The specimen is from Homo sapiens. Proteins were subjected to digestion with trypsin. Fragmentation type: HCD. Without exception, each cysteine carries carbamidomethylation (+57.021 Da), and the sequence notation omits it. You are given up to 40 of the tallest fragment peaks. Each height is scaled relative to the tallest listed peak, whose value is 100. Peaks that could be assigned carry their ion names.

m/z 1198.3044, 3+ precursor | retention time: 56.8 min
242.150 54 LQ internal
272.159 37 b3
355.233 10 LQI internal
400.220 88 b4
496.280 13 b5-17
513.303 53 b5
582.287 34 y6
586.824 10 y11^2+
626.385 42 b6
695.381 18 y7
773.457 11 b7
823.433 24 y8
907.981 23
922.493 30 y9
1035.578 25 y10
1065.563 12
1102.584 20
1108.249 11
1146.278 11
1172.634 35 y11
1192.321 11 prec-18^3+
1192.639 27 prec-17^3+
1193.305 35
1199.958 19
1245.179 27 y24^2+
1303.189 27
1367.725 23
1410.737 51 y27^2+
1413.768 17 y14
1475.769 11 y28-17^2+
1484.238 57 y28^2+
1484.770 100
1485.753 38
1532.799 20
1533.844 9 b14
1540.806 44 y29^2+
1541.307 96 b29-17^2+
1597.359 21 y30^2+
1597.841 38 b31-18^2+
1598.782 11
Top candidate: SALQILFSEDSTKLFVASNQGALHIVQLSGGSFK
Confidence in the match: high
Lower-ranked matches: none found
Chemical formula: C162H258N42O50 | Calculated monoisotopic mass: 3591.8937 Da | Precursor error: -0.6 ppm | Bond coverage: 14 of 33 | Organism: Homo sapiens | Order taken from the database: S1-L3, S8-D10, S11-L14, F15-Q20, G21-L23, S29-K34